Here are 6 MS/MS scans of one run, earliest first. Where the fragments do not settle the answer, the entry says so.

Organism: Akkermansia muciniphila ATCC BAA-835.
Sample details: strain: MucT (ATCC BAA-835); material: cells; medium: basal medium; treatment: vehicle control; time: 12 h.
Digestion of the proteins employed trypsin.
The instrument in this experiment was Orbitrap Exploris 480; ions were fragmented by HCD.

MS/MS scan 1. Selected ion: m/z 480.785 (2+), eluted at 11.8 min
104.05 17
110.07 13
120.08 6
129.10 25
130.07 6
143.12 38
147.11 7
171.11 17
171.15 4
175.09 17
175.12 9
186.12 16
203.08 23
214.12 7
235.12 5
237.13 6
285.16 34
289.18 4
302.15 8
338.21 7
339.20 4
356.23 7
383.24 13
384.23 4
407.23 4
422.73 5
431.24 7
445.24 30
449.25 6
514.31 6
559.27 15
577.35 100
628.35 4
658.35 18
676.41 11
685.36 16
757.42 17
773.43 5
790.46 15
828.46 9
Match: GLNVPPHVK
P(correct): 99%
Calculated monoisotopic mass: 959.5553 Da | From protein: Aconitate hydratase (Amuc_0904, B2UQK1) | Order not shown by the fragments: G1-L2, H7-V8
Peak labels:
* 577.35 = y5
* 143.12 = a2
* 285.16 = b3
* 129.10 = y1-H2O
* 171.11 = b2
* 186.12 = int. NV-CO
* 790.46 = y7
* 110.07 = imm. H
* 383.24 = y3
* 676.41 = y6
* 147.11 = y1
* 431.24 = int. VPPH
* 356.23 = a4
* 214.12 = int. NV
* 237.13 = int. HV
* 773.43 = y7-NH3
* 235.12 = int. PH
* 384.23 = b4
* 289.18 = y5²⁺
Probable co-eluting peptide: MAVVNPGSGK, 2+, precursor 480.25. Ions: b2 203.08, b3 302.15, y5 445.24, y7 658.35, y8 757.42, y9 828.46

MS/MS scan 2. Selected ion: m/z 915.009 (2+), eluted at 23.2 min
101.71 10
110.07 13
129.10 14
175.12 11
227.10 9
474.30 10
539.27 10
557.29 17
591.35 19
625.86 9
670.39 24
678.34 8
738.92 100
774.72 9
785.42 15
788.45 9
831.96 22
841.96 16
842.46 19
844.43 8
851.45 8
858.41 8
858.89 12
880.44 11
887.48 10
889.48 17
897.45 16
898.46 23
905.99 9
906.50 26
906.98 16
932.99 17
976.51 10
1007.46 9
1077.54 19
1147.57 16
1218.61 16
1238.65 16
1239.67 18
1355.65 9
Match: FINDLHDRVKPSFLK
P(correct): 90%
Calculated monoisotopic mass: 1827.9996 Da | From protein: oligopeptidase A (Amuc_2167, B2UPU6) | Order not shown by the fragments: F1-D4, L5-K10, P11-F13
Peak labels:
* 906.50 = prec-NH3²⁺
* 670.39 = y11²⁺
* 591.35 = y5
* 842.46 = b14²⁺ 13C
* 1239.67 = b10 13C
* 1238.65 = b10
* 841.96 = b14²⁺
* 785.42 = b13²⁺
* 129.10 = y1-H2O
* 110.07 = imm. H
* 905.99 = prec-H2O²⁺

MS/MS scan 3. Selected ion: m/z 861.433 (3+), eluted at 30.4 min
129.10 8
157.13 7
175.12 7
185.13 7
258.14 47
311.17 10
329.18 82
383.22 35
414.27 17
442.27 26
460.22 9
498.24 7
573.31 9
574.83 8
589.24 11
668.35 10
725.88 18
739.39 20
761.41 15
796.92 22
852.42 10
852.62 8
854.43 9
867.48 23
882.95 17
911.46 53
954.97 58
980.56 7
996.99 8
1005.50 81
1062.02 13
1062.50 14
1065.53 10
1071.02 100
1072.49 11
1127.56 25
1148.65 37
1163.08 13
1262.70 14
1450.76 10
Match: SGIAIMTSGGDAAGMNPAIKAAVDHAR
P(correct): 99%
Calculated monoisotopic mass: 2581.2741 Da | From protein: 6-phosphofructokinase (Amuc_0210, B2UMA5) | Order not shown by the fragments: S1-I3, G14-M15, P17-A18, A22-V23, H25-A26
Peak labels:
* 1071.02 = y22²⁺
* 329.18 = b4
* 1005.50 = y21²⁺
* 954.97 = y20²⁺
* 911.46 = y19²⁺
* 258.14 = b3
* 1148.65 = y11
* 383.22 = y3
* 442.27 = b5
* 1127.56 = y23²⁺
* 867.48 = y8
* 796.92 = y16²⁺
* 739.39 = y7
* 725.88 = y14²⁺
* 414.27 = a5
* 882.95 = y18²⁺
* 761.41 = y15²⁺
* 1262.70 = y12
* 1062.50 = y22-NH3²⁺
* 1062.02 = y22-H2O²⁺
* 1163.08 = y24²⁺
* 1450.76 = y14
* 668.35 = y6
* 311.17 = b4-H2O
* 854.43 = y17²⁺
* 573.31 = b6
* 996.99 = y21-NH3²⁺
* 574.83 = y11²⁺
* 980.56 = y9
* 185.13 = int. IA
* 498.24 = y4
* 157.13 = int. IA-CO
* 175.12 = y1

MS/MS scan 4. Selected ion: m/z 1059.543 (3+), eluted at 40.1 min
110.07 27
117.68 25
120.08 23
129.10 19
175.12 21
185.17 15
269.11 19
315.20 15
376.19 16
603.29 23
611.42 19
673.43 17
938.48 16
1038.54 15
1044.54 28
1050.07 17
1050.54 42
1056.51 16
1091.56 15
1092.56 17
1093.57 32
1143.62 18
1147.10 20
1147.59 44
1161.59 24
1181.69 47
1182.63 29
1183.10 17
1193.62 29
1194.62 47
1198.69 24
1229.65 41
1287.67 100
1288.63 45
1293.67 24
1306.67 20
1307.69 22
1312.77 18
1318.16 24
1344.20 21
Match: LVDAGM[Oxidation]PLALDMGSDVEHQPAISSDLPIIR
P(correct): 60%
Peak labels:
* 1287.67 = y24²⁺
* 1181.69 = y11
* 110.07 = imm. H
* 603.29 = b6
* 175.12 = y1
* 1147.10 = y21²⁺
* 611.42 = y5
* 185.17 = a2

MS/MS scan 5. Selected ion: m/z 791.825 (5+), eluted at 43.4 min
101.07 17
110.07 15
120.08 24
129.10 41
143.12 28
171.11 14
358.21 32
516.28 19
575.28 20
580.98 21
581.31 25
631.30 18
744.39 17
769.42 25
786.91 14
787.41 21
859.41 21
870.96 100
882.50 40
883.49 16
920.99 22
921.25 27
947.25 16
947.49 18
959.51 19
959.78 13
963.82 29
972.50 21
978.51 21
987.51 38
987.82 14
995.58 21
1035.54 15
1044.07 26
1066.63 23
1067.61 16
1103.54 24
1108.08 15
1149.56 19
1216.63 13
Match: AVENINKIIAPEISGHDATLQPAIDKIMIDLDGTPNK
P(correct): 90%
Calculated monoisotopic mass: 3954.0772 Da | From protein: Enolase (eno, A0AAX0WI26) | Order not shown by the fragments: A1-V2, E3-K7, P11-T19, P22-A23, I24-K26, G33-T34, P35-K37
Peak labels:
* 870.96 = y16²⁺
* 129.10 = y1-H2O
* 882.50 = b8
* 987.51 = b19²⁺
* 358.21 = y3
* 963.82 = y27³⁺
* 143.12 = a2
* 1044.07 = b20²⁺
* 769.42 = b7
* 581.31 = y16³⁺ 13C
* 1103.54 = y10
* 1066.63 = b10
* 995.58 = b9
* 978.51 = b19-H2O²⁺
* 580.98 = y16³⁺
* 787.41 = y14²⁺ 13C
* 972.50 = y9
* 859.41 = y8
* 516.28 = y5
* 631.30 = y6
* 101.07 = imm. Q
* 744.39 = y7
* 110.07 = imm. H
* 1035.54 = b20-NH3²⁺
* 1108.08 = b21²⁺
* 786.91 = y14²⁺
* 171.11 = b2
* 1216.63 = y11

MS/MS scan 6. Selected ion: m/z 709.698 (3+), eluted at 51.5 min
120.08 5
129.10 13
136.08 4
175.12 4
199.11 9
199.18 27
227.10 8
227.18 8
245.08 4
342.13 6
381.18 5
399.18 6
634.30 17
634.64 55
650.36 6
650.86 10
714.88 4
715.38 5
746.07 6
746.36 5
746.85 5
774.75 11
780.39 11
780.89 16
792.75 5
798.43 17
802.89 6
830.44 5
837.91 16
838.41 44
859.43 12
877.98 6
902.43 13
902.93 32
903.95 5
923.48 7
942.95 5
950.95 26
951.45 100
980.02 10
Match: IIPEDMESFQRFLAQFR
P(correct): 90%
Calculated monoisotopic mass: 2126.0619 Da | From protein: Uncharacterized protein (Amuc_0138, B2ULT8) | Order not shown by the fragments: S8-F16
Peak labels:
* 199.18 = a2
* 950.95 = y15²⁺
* 634.30 = y15³⁺
* 837.91 = y13²⁺
* 780.89 = y12²⁺ 13C
* 902.43 = y14²⁺
* 780.39 = y12²⁺
* 227.18 = b2
* 342.13 = int. PED
* 650.36 = y10²⁺
* 715.38 = y11²⁺ 13C
* 120.08 = imm. F
* 714.88 = y11²⁺
* 175.12 = y1